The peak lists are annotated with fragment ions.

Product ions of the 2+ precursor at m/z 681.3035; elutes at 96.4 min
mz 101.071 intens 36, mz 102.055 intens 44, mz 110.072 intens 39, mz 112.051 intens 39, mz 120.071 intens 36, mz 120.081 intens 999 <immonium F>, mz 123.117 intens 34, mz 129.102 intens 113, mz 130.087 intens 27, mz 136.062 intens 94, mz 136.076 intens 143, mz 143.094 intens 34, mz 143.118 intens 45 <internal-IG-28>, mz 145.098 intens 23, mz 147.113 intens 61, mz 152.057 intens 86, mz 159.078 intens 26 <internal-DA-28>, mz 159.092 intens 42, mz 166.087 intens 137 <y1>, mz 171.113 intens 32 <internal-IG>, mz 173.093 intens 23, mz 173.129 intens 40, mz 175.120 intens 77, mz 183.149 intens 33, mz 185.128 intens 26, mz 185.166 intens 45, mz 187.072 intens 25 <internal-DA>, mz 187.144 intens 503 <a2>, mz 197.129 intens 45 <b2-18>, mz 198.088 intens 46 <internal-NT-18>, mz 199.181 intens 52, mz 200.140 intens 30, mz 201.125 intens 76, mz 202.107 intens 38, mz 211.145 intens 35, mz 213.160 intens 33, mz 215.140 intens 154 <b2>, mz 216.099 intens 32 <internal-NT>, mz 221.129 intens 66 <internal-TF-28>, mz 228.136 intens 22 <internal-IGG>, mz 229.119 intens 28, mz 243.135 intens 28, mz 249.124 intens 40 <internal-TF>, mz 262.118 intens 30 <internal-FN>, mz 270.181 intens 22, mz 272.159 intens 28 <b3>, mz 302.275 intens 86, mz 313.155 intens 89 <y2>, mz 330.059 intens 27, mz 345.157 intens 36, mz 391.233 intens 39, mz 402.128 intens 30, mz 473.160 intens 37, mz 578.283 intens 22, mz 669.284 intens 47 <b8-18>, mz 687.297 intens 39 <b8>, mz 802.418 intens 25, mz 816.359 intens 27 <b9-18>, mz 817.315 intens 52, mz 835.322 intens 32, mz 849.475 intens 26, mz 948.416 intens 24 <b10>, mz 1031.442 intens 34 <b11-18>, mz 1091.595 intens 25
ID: TIGGGDDAFNTFF
Confidence in the match: confident
Next best: none
Chemical formula: C62H84N14O21 | Calculated mass: 1360.5935 Da | Error: -0.8 ppm | Intensity explained: 57% | Cleavages seen: 6 of 12 | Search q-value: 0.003 | Source protein: Tubulin alpha chain (TUA, D8LPR8) | Residues: 41-53 | Protein's organism: Ectocarpus siliculosus | Observed mass: 1360.592 Da

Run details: The analysed material came from Ectocarpus siliculosus. The sample: strain: Ec32; material: histones from isolated nuclei; extract: acid-extracted histones, SDS-PAGE gel band, protease digest. The protein sample was treated with trypsin for digestion. The measurements used Q Exactive HF-X as the mass spectrometer and HCD for fragmentation.